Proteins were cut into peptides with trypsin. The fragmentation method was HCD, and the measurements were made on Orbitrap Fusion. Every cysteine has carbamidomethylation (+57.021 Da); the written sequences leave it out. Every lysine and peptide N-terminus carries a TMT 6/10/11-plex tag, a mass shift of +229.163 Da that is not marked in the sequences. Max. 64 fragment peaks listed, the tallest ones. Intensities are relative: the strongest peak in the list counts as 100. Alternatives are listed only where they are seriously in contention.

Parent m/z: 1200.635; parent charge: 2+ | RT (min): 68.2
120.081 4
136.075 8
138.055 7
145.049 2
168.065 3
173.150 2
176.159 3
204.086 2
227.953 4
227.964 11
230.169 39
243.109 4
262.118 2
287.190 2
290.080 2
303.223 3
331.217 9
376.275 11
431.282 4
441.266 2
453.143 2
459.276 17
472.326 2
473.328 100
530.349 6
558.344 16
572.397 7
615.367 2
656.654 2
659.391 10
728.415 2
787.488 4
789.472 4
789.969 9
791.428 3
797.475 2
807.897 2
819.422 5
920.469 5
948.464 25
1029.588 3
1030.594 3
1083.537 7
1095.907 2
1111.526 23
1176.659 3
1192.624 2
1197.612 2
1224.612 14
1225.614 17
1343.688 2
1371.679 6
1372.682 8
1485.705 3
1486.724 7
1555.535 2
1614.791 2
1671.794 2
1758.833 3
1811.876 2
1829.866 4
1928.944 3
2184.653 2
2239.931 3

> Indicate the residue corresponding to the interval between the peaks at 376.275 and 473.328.
A gap of 97.053 fits proline (P), residue mass 97.053.

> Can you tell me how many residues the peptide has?
A total of 17 residues.

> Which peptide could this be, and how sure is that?
#1 TQVTCEYLFNQGSAVPK: 99%

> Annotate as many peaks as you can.
120.08 immonium F; 136.08 immonium Y; 230.17 tag ion; 243.11 internal NQ; 262.12 internal FN; 290.08 internal CE; 303.22 a1+; 331.22 b1+; 376.28 y1+; 431.28 a2+; 441.27 b2-H2O+; 453.14 internal CEY; 459.28 b2+; 473.33 y2+; 530.35 a3+; 558.34 b3+; 572.40 y3+; 659.39 b4+; 787.49 y6+; 791.43 y12++; 819.42 b5+; 920.47 a6+; 948.46 b6+; 1029.59 y8+; 1030.59 y8+ isotope; 1083.54 a7+; 1111.53 b7+; 1176.66 y9+; 1224.61 b8+; 1225.61 b8+ isotope; 1343.69 a9+; 1371.68 b9+; 1372.68 b9+ isotope

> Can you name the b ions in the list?
b1, b2, b3, b4, b5, b6, b7, b8 and b9.

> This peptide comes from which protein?
S-adenosylmethionine synthase (Sams, P40320), residues 193 to 209 (shared; other genes: 2).